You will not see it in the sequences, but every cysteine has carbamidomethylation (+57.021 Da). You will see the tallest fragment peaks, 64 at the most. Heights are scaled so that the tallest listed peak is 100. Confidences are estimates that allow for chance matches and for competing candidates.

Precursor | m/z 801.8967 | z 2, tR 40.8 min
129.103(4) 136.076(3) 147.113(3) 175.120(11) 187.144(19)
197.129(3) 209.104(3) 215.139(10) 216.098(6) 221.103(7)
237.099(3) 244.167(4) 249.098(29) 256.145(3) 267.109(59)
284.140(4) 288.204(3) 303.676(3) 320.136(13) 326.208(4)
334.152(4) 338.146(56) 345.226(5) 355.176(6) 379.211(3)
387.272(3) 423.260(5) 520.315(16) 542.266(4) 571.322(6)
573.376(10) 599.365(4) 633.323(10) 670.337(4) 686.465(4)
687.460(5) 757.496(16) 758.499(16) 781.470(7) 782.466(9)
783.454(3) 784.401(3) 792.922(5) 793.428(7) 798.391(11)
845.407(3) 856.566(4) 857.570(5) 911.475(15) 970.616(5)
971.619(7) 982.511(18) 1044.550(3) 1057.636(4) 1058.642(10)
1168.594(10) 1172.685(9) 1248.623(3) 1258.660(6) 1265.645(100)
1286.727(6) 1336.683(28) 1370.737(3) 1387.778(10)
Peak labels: 175.120: y(1); 379.211: y(3); 670.337: y(5); 798.391: y(6); 911.475: y(7); 982.511: y(8); 1168.594: y(9); 1265.645: y(10); 633.323: y(10)(2+); 1336.683: y(11); 267.109: b(2); 338.146: b(3); 1248.623: y(10)-NH3; 249.098: b(2)-H2O; 320.136: b(3)-H2O; 209.104: internal-HA; 256.145: internal-PW-CO; 284.140: internal-PW; 355.176: internal-APW; 136.076: immonium Y
Best match: EHAPWALQQYGFR
Reliability: 0.99
Chemical formula: C75H103N21O19
Theoretical neutral mass: 1601.7739 Da
Precursor error: +3.1 ppm
Intensity explained: 58%
Cleavages seen: 9 of 12
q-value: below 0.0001
Precursor neutral mass: 1601.779 Da

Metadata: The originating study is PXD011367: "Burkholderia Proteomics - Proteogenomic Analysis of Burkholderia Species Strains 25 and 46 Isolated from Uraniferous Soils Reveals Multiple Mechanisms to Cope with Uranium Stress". Sample from Burkholderia sp. H5.7(2011). Recorded for this sample: strain: SRS-46; genome: SAMN08567954; material: cells; treatment: untreated (no uranium); dose: 0 µM uranium; time: 1 day; medium: 4 M medium with 0.04% yeast extract. Digest: trypsin. Data acquired on Q Exactive.